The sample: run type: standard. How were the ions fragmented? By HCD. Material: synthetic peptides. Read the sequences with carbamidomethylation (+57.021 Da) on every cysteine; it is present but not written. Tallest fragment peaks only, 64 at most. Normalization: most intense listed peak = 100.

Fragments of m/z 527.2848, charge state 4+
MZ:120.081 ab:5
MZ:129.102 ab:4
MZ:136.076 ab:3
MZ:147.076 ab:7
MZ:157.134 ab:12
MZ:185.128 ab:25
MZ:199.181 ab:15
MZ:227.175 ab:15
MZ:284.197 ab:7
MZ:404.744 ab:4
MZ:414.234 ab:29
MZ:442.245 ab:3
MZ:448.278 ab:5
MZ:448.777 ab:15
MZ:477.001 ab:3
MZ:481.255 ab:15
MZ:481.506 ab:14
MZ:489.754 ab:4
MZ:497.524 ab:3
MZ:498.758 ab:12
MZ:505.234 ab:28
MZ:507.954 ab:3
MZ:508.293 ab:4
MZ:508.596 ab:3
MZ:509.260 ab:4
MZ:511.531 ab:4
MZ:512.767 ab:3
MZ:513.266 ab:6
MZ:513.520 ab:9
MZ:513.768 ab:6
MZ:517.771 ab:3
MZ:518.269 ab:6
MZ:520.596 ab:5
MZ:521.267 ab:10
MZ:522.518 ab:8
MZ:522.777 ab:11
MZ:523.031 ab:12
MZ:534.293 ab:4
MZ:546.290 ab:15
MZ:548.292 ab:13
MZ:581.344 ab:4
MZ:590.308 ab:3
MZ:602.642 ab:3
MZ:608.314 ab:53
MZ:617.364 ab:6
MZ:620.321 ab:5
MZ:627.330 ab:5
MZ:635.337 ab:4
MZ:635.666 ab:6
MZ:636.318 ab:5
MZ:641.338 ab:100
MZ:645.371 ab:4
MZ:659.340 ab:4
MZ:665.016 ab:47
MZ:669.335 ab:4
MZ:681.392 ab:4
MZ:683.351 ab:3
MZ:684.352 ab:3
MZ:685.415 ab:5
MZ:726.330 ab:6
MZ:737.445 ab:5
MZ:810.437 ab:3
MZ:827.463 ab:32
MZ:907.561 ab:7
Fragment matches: 157.134: a2, 185.128: b2, 284.197: b3, 404.744: y8++, 481.255: y17++++, 481.506: y17++++ iso1, 522.777: p-H2O++++, 523.031: p-NH3++++, 546.290: y15+++, 581.344: y5, 590.308: y11++, 608.314: y16+++, 641.338: y17+++, 665.016: y18+++, 737.445: y7
Top candidate: IAVWTREAENQAGVLHVGR
Est. probability: 90%
Alternatives: none in contention
PTMs: none
Elemental formula: C92H148N30O27
Monoisotopic mass: 2105.1130 Da
Precursor error: -1.4 ppm
Matched intensity: 48%
Backbone bonds with an ion: 8 of 18
Order not shown by the fragments: T5-A8, E9-Q11, G13-V14, L15-R19